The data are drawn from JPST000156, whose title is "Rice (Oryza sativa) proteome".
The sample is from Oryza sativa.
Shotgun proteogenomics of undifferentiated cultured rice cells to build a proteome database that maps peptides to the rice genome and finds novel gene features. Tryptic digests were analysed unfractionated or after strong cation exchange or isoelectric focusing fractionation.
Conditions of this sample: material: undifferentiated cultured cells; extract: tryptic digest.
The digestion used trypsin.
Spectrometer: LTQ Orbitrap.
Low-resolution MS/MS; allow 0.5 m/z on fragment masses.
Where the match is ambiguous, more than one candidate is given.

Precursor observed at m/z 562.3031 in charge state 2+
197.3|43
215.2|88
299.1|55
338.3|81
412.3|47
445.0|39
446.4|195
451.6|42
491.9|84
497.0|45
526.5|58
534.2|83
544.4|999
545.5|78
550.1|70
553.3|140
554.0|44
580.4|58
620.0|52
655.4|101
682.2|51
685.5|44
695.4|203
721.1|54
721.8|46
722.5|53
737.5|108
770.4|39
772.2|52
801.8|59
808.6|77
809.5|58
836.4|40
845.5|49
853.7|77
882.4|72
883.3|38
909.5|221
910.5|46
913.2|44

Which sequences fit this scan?
ITTLDELYR
Chance of being right: 0.99

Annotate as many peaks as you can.
197.3,b2-H2O
215.2,b2
338.3,y2
446.4,y7-H2O++
544.4,b5
545.5,b5 isotope
553.3,precursor-H2O++
580.4,y4
655.4,b6-H2O
695.4,y5
808.6,y6
909.5,y7
910.5,y7 isotope

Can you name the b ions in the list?
b2 and b5.

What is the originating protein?
HECT-type E3 ubiquitin transferase (B1370C05.20, Q6YU89), residues 1249 to 1257 (not unique: other genes encoding it, 2).